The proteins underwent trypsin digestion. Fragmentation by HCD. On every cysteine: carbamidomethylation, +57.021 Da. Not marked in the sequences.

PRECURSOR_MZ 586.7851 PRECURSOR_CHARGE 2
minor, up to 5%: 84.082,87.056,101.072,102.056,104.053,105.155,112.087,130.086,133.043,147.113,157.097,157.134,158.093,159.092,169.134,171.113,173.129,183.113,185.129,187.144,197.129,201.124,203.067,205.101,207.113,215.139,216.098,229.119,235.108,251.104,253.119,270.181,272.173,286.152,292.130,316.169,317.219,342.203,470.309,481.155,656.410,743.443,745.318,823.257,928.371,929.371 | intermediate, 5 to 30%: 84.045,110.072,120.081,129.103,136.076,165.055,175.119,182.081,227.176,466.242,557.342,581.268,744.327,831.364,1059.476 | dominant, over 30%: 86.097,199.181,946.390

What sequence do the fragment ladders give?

A neutral mass of 1171.556 Da follows from the precursor at m/z 586.7851 with charge 2+.

y ladder as read from the C-terminus, with water plus a proton (19.018) as the base:
y1 175.119: +156.101 = R
y3 466.242: +291.123 = perhaps Q + Y (order unknown)
y4 581.268: +115.026 = D
y5 744.327: +163.059 = Y
y6 831.364: +87.037 = S
y7 946.390: +115.026 = D
y8 1059.476: +113.086 = L/I
From the final y ion to the full peptide (MH+): 113.09 = L/I

From the N-terminus, the b series, with one proton (1.007) as its origin:
b2 227.176: +226.169 = a gap consistent with L/I + L/I
b3 342.203: +115.027 = D

Result: LLDSYD[gap 291.123]R, incomplete where a mass is shown. Any L could be I.

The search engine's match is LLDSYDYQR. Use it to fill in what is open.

- YQ: calculated 291.122, observed 291.123
Whole peptide: calculated 1171.551 Da, measured 1171.556.

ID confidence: 99%
Labelled peaks: Imm-Q-NH3 = 84.05, Imm-L/I = 86.10, Imm-Q = 101.07, Imm-R-NH3 = 112.09, Imm-Y = 136.08, y1-NH3 = 158.09, y1 = 175.12, a2 = 199.18, int(LD-CO) = 201.12, int(DS) = 203.07, b2 = 227.18, int(LD) = 229.12, int(SY) = 251.10, y2-NH3 = 286.15, int(YQ) = 292.13, b3 = 342.20, y3 = 466.24, int(DSYD) = 481.16, y4 = 581.27, y5 = 744.33, y6 = 831.36, y7-NH3 = 929.37, y7 = 946.39, y8 = 1059.48